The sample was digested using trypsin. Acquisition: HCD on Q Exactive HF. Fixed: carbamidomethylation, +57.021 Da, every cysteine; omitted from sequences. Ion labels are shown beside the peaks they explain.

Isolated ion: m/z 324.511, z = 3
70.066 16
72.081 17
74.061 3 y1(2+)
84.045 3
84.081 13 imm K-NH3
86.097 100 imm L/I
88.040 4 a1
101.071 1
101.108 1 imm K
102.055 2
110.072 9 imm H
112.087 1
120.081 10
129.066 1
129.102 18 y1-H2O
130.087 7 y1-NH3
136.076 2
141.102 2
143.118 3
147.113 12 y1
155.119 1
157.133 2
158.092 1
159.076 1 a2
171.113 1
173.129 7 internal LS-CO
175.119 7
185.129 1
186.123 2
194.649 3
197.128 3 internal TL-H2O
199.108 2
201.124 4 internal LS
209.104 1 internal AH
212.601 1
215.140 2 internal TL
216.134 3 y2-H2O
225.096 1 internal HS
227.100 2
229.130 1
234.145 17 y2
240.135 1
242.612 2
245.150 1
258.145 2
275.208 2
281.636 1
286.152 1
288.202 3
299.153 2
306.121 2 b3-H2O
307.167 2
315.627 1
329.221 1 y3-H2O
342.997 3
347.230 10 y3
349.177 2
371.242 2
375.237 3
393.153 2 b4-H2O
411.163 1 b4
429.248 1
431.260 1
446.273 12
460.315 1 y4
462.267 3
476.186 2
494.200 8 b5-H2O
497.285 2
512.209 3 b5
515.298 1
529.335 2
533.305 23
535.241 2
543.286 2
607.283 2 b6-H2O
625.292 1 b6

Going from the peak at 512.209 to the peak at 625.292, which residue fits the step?
The residue matching the gap of 113.083 is leucine or isoleucine (L/I), residue mass 113.084.

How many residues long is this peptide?
9 amino acid residues.

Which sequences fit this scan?
DAHSTLLSK
Match confidence: 0.99

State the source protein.
Protein NipSnap homolog 1 (NIPSNAP1, Q9BPW8), residues 57 to 65.

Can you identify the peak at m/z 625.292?
m/z 625.292, ion b6, the first 6 residues (DAHSTL), charge 1+.

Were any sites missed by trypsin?
No.

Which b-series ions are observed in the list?
b4, b5 and b6.